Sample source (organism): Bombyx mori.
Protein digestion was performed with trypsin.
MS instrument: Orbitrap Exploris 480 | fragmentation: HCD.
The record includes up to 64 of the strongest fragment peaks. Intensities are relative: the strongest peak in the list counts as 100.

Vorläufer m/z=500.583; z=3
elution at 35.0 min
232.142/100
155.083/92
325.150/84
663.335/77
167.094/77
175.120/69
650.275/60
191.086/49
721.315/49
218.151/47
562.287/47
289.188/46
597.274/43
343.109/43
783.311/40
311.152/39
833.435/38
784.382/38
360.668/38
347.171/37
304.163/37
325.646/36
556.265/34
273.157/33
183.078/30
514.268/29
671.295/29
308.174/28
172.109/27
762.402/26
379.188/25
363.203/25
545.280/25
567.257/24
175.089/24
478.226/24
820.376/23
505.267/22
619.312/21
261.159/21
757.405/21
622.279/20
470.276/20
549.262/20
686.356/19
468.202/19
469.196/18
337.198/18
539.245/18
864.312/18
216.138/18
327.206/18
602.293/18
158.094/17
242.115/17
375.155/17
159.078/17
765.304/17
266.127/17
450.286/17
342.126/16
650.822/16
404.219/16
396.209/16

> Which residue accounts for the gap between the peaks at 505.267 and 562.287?
Here the gap is 57.020, a match for glycine (G) with its residue mass of 57.021.

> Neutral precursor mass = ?
A neutral mass of 1498.727 Da follows from (m/z − 1.00728) × 3.

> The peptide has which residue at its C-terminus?
Lysine, written K.

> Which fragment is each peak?
325.15 is b5-H2O++, 663.34 is y7+, 650.28 is b5-NH3+, 721.32 is b6-NH3+, 218.15 is y2+, 562.29 is y6+, 289.19 is y3+, 597.27 is b11-H2O++, 343.11 is b3-NH3+, 833.44 is y9+, 360.67 is b6-H2O++, 325.65 is b5-NH3++, 183.08 is b2-NH3+, 514.27 is y10++, 172.11 is a2+, 762.40 is y8+, 820.38 is b7-NH3+, 505.27 is y5+, 539.25 is internal AC(cam)IH(cam), 375.16 is internal TGTD, 342.13 is b3-H2O+, 650.82 is y12++, 404.22 is y4+

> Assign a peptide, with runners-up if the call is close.
#1 QAC(cam)IH(cam)AVTGTDAAK, 90%

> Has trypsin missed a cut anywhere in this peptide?
No missed cleavages.

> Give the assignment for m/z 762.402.
That peak, m/z 762.402, is y8+: the last 8 residues (VTGTDAAK), charge 1+.

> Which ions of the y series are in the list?
y2, y3, y4, y5, y6, y7, y8, y9, y10 and y12.